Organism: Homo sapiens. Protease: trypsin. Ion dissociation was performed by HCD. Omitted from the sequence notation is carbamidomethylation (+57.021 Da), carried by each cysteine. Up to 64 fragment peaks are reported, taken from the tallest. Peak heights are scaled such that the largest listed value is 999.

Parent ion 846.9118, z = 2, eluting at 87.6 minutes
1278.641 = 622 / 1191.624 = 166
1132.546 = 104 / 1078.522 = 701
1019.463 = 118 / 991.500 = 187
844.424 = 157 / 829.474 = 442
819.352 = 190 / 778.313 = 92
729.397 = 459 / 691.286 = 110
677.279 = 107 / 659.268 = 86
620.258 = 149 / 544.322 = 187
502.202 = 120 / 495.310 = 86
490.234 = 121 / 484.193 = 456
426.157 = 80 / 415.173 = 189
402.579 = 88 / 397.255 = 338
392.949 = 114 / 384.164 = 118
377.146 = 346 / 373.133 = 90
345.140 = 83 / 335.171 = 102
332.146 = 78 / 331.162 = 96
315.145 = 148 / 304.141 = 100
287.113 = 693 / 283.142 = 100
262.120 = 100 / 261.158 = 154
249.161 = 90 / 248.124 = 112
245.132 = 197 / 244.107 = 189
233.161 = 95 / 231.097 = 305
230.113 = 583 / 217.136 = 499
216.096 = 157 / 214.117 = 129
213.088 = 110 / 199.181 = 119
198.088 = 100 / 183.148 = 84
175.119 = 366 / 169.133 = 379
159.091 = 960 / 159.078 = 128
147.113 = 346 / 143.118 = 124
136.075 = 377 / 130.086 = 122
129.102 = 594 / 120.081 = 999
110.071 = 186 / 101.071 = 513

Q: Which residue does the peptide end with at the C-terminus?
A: The residue is lysine (K).

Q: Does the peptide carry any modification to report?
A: Yes, the peptide has carbamylation on the N-terminus.

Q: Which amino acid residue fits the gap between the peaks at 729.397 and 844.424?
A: The difference is 115.027, which corresponds to aspartate (D), residue mass 115.027.

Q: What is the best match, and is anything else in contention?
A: {"(+43.01)-GWQSLSFDGGAFHLK": "99%"}

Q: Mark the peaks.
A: imm Q (101.071) | imm H (110.071) | imm F (120.081) | y1-18 (129.102) | y1-17 (130.086) | y1 (147.113) | imm W (159.091) | internal QS-18 (198.088) | internal QS (216.096) | b2 (287.113) | internal WQ (315.145) | internal FDGG (377.146) | y3 (397.255) | b3 (415.173) | b4-18 (484.193) | b4 (502.202) | y4 (544.322) | y7 (729.397) | y8 (844.424) | y9 (991.500) | y10 (1078.522) | y11 (1191.624) | y12 (1278.641)